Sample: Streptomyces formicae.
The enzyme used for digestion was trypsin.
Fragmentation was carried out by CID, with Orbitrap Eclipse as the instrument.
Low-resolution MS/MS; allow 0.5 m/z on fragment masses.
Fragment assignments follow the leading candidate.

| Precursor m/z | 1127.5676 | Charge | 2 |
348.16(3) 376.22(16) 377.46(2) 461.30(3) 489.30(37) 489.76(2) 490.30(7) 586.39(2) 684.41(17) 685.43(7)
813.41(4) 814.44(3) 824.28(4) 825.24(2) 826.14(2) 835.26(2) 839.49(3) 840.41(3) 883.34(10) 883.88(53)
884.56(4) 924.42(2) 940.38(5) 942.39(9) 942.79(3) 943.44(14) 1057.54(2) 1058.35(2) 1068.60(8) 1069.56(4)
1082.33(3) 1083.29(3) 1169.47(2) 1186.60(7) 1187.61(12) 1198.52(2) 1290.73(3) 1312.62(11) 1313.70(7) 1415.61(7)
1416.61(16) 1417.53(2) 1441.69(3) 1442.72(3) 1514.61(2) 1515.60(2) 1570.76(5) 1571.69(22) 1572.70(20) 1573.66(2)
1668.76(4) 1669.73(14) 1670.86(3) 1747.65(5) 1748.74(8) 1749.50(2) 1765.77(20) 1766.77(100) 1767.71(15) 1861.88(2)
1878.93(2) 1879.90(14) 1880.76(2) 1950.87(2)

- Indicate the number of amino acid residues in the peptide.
  The peptide is 21 residues long.

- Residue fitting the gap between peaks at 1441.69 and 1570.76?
  Peak-to-peak difference 129.07; matches glutamate (E), residue mass 129.04.

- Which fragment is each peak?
  684.41 [y8] | 813.41 [y9 +E] | 942.39 [y10 +E] | 1057.54 [y11 +D] | 1186.60 [y12 +E] | 1415.61 [y15 +GGD] | 1514.61 [y16 +V] | 1571.69 [y17 +G] | 1668.76 [y18 +P] | 1765.77 [y19 +P] | 883.88 [y19 2+] | 940.38 [y20 2+ +L] | 376.22 [b1 +[+304.2071]-A] | 489.30 [b2 +L] | 586.39 [b3 +P] | 839.49 [b6 +PGV] | 1068.60 [b9 +GGD] | 1312.62 [b11 +ED] | 1441.69 [b12 +E] | 1570.76 [b13 +E] | 924.42 [y10-H2O] | 1169.47 [y12-NH3] | 1747.65 [y19-H2O] | 1748.74 [y19-NH3] | 1861.88 [y20-NH3] | 348.16 [a1] | 461.30 [a2] | 685.43 [y8 iso1] | 1058.35 [y11 iso1] | 1069.56 [b9 iso1] | 1313.70 [b11 iso1] | 1442.72 [b12 iso1] | 1515.60 [y16 iso1] | 1572.70 [y17 iso1]

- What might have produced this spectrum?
  [+304.2071]-ALPPGVGGDEDEEPGGGIAGR
Conf.: confident, 99%

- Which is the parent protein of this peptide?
  Bacterial proteasome activator (KY5_4128, A0A291QCA9), residues 155 to 175.

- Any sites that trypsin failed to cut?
  Missed sites: 0.